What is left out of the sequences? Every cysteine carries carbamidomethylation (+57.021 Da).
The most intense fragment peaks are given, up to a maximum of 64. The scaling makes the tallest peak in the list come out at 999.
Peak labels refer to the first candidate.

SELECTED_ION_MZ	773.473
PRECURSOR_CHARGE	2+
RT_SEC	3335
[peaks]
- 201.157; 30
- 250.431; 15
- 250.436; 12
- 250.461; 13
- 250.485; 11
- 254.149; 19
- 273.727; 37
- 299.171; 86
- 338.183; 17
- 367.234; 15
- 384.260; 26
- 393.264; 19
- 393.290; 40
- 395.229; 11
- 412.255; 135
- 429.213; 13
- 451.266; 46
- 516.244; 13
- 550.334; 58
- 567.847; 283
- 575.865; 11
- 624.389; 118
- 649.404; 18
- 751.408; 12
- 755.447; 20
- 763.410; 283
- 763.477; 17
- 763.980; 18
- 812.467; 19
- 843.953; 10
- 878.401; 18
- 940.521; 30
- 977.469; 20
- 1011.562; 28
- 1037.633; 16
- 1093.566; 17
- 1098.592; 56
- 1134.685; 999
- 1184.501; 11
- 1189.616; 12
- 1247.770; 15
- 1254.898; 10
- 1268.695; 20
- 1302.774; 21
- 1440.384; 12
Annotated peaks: 1037.633 (y10+); 1134.685 (y11+ +P); 567.847 (y11++); 1247.770 (y12+ +I); 624.389 (y12++); 299.171 (b3+ +ANI); 412.255 (b4+ +I); 1302.774 (b13+); 395.229 (b4-NH3+); 384.260 (a4+)
Ranked matches:
1) ANIIPGPITAQLLPK | 90%
Modified residues: none
Elemental formula: C72H124N18O19
Monoisotopic mass: 1544.9290 Da
Bond coverage: 4 of 14
Measured neutral mass: 1544.931 Da
Order taken from the database: A1-I3, G6-L13, P14-K15

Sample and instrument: The sample comes from Mus musculus. Experimental condition: genotype: humanized sickle cell disease (Townes); material: urinary exosomes. Digestion protease: trypsin. Mass spectrometer LTQ Orbitrap, fragmentation CID.